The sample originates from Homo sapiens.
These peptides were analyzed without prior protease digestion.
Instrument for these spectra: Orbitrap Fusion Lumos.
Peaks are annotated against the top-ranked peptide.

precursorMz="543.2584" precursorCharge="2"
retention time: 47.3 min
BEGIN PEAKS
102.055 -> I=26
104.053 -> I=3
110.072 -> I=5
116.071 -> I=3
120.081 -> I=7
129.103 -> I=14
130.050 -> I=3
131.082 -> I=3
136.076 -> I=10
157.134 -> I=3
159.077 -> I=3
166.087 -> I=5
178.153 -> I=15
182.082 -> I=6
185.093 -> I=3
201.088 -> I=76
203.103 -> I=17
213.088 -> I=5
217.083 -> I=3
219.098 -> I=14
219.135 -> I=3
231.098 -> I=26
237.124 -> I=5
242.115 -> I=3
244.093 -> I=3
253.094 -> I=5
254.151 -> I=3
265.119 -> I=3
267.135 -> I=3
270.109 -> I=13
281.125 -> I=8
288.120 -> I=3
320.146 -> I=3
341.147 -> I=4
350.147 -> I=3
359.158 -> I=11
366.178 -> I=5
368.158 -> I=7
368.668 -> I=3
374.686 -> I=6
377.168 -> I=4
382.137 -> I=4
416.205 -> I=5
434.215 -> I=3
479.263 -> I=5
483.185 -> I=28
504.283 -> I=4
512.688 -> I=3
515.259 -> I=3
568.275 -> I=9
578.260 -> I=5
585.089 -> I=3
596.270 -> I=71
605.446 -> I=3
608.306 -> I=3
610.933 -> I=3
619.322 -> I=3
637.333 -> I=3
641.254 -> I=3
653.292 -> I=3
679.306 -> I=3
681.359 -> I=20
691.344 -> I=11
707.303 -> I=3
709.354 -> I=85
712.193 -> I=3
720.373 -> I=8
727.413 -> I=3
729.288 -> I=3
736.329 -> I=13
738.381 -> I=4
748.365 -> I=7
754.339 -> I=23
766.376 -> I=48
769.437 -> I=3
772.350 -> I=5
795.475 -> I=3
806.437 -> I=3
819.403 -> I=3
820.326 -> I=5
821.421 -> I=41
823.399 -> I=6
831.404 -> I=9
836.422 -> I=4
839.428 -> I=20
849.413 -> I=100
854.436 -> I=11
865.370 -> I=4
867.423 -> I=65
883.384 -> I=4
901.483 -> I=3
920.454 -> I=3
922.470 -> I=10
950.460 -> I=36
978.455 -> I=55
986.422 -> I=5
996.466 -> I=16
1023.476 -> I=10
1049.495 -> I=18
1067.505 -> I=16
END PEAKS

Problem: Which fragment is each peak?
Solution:
m/z 219.10: y2 +EA
m/z 320.15: y3 +T
m/z 377.17: y4 +G
m/z 231.10: b2 +TE
m/z 368.16: b3 +H
m/z 483.19: b4 +D
m/z 596.27: b5 +L
m/z 709.35: b6 +L
m/z 766.38: b7 +G
m/z 867.42: b8 +T
m/z 434.22: b8++
m/z 996.47: b9 +E
m/z 201.09: y2-H2O
m/z 359.16: y4-H2O
m/z 213.09: b2-H2O
m/z 350.15: b3-H2O
m/z 578.26: b5-H2O
m/z 691.34: b6-H2O
m/z 748.37: b7-H2O
m/z 374.69: b7-H2O++
m/z 849.41: b8-H2O
m/z 978.46: b9-H2O
m/z 203.10: a2
m/z 568.28: a5
m/z 681.36: a6
m/z 738.38: a7
m/z 839.43: a8
m/z 131.08: internal-GT-CO
m/z 159.08: internal-GT
m/z 253.09: internal-HD
m/z 270.11: internal-GTE-H2O
m/z 288.12: internal-GTE
m/z 366.18: internal-HDL
m/z 382.14: internal-EHD
m/z 479.26: internal-HDLL
m/z 102.06: immonium E
m/z 110.07: immonium H

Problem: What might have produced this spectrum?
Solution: TEHDLLGTEA
Chance of being right: 0.99
Next best: none close